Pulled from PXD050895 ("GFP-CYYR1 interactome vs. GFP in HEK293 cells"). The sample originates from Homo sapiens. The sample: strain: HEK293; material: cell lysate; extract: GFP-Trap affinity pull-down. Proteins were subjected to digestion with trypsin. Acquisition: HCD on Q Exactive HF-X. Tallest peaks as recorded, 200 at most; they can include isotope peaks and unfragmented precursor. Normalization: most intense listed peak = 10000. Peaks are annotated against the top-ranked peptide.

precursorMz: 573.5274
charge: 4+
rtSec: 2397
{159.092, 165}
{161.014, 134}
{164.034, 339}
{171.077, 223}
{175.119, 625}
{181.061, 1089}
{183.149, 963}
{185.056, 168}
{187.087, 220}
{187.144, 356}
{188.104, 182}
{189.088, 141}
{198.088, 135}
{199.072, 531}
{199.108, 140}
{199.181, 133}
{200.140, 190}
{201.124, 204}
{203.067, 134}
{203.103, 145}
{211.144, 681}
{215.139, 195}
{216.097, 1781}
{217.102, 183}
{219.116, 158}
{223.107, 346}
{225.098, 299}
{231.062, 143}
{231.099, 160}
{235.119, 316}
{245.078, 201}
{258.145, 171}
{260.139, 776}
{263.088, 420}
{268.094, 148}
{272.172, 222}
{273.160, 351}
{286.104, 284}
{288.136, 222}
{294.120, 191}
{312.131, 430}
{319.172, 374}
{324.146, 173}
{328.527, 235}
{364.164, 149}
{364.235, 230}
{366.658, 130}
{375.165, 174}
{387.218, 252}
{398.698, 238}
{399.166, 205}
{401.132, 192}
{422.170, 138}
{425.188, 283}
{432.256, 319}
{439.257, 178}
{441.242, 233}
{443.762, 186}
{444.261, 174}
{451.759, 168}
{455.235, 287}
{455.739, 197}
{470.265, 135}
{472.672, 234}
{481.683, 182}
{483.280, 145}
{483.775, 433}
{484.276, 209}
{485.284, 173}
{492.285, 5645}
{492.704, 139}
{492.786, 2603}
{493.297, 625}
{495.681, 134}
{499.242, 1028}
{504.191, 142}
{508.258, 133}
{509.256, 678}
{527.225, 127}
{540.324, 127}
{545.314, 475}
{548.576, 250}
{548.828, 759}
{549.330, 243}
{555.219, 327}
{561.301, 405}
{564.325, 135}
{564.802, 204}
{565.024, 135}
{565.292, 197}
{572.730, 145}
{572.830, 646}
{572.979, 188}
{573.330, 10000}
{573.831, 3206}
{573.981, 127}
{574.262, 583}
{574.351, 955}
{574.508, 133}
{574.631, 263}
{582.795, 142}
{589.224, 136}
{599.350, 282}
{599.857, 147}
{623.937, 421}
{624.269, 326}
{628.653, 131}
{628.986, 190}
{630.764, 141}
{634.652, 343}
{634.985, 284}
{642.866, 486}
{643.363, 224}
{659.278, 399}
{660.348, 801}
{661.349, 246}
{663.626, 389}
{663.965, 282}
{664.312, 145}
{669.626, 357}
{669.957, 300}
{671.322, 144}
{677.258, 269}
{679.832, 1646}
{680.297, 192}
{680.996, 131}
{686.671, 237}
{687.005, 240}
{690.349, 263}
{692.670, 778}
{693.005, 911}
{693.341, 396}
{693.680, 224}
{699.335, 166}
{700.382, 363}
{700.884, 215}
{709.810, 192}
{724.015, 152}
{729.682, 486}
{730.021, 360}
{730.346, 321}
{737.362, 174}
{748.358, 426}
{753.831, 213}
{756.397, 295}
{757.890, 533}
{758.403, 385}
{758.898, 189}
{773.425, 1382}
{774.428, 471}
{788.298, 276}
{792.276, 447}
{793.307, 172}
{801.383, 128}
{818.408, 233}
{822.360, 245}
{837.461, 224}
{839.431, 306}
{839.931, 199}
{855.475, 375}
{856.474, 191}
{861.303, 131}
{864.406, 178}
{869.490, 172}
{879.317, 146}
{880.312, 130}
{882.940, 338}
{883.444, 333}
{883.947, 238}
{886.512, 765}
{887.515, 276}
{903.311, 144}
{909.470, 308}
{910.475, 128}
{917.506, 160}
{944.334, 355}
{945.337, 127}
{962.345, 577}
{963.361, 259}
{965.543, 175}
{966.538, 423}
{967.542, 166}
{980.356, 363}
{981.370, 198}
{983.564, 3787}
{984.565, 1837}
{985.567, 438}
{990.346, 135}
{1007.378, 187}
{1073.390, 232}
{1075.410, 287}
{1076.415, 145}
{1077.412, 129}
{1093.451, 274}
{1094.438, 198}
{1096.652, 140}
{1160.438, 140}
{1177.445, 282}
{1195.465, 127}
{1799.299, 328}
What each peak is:
ion	m/z
y4	545.314
y4++	273.160
y5 +D	660.348
y6 +I	773.425
y6++	387.218
y7 +L	886.512
y7++	443.762
y8 +P	983.564
y8++	492.285
y8+++	328.527
y9 +L	1096.652
y9++	548.828
y10++ +T	599.350
y11++ +S	642.866
y12++ +D	700.382
y13++ +D	757.890
y14++ +Y	839.431
y15++ +S	882.940
y16+++ +H	634.652
y18+++ +SS	692.670
b2 +SQ	216.097
b5 +SSH	527.225
b9	1007.378
b9++	504.191
b11 +ST	1195.465
y2-NH3	258.145
y6-NH3	756.397
y7-NH3	869.490
y8-H2O	965.543
y8-NH3	966.538
y8-H2O++	483.280
y8-NH3++	483.775
y9-NH3++	540.324
b2-H2O	198.088
b2-NH3	199.072
b3-NH3	286.104
b9-NH3	990.346
b9-NH3++	495.681
b11-H2O	1177.445
b11-H2O++	589.224
a2	188.104
internal ST-H2O	171.077
internal LP-CO	183.149
internal DS-H2O	185.056
internal TL-CO	187.144
internal ST	189.088
internal DS	203.067
internal LP	211.144
internal TL	215.139
internal SH	225.098
internal DD	231.062
internal SSH-H2O	294.120
internal SSH	312.131
internal SSHS	399.166
internal PLID	439.257
b2 isotope	217.102
y7++ isotope	444.261
y8-NH3++ isotope	484.276
y8++ isotope	492.786
y9++ isotope	549.330
y10++ isotope	599.857
y16+++ isotope	634.985
y11++ isotope	643.363
y5 isotope	661.349
y18+++ isotope	693.005
y18+++ 2nd isotope	693.341
y18+++ 3rd isotope	693.680
y12++ isotope	700.884
y6 isotope	774.428
y14++ isotope	839.931
y15++ isotope	883.444
y15++ 2nd isotope	883.947
y7 isotope	887.515
y8-NH3 isotope	967.542
y8 isotope	984.565
y8 2nd isotope	985.567
Proposed peptides:
#1 SQSSHSYDDSTLPLIDRNQK [very strong, 99%]
Modified residues: none
Elemental formula: C95H151N29O37
Calculated monoisotopic mass: 2290.0826 Da
Backbone bonds with an ion: 14 of 19
Measured neutral mass: 2290.080 Da